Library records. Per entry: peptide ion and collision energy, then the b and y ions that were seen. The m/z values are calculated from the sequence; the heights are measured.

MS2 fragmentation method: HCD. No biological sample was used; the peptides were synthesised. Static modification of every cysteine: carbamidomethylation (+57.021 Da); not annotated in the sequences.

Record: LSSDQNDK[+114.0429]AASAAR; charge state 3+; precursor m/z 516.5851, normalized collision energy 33
[175.119, 14] (y1)
[201.123, 22] (b2)
[246.156, 11] (y2)
[317.193, 17] (y3)
[394.722, 6] (y7²⁺)
[403.182, 3] (b4)
[404.225, 62] (y4)
[452.236, 3] (y8²⁺)
[475.262, 91] (y5)
[509.257, 3] (y9²⁺)
[531.241, 4] (b5)
[546.299, 100] (y6)
[573.286, 4] (y10²⁺)
[630.800, 10] (y11²⁺)
[651.800, 4] (b12²⁺)
[674.316, 20] (y12²⁺)
[717.832, 29] (y13²⁺)
[760.311, 6] (b7)
[788.437, 17] (y7)
[903.464, 21] (y8)
[1017.507, 23] (y9)

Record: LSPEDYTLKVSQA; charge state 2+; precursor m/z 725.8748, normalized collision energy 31
[201.123, 13] (b2)
[218.114, 8] (y2)
[305.146, 13] (y3)
[404.214, 2] (y4)
[532.309, 14] (y5)
[625.817, 100] (y11²⁺)
[645.393, 9] (y6)
[669.333, 7] (y12²⁺)
[746.441, 14] (y7)
[909.504, 9] (y8)
[919.441, 2] (b8)
[1024.531, 21] (y9)
[1146.604, 3] (b10)
[1153.573, 9] (y10)
[1250.626, 10] (y11)

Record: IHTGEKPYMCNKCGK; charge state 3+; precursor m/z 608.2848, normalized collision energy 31
[147.113, 7] (y1)
[204.134, 8] (y2)
[251.150, 76] (b2)
[352.198, 10] (b3)
[364.165, 14] (y3)
[449.191, 4] (y7²⁺)
[492.260, 4] (y4)
[579.249, 14] (y9²⁺)
[606.303, 6] (y5)
[643.296, 9] (y10²⁺)
[666.357, 2] (b6)
[707.817, 2] (y11²⁺)
[736.328, 20] (y12²⁺)
[766.333, 11] (y6)
[786.852, 100] (y13²⁺)
[810.360, 2] (b13²⁺)
[855.381, 6] (y14²⁺)
[897.374, 10] (y7)
[1060.437, 4] (y8)
[1157.490, 31] (y9)

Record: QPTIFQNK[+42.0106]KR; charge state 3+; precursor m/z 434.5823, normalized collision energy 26
[175.119, 5] (y1)
[237.163, 2] (y3²⁺)
[294.185, 4] (y4²⁺)
[303.214, 5] (y2)
[358.214, 8] (y5²⁺)
[431.748, 100] (y6²⁺)
[473.319, 4] (y3)
[488.290, 18] (y7²⁺)
[538.814, 36] (y8²⁺)
[564.314, 2] (b9²⁺)
[587.362, 22] (y4)
[715.421, 9] (y5)
[862.489, 12] (y6)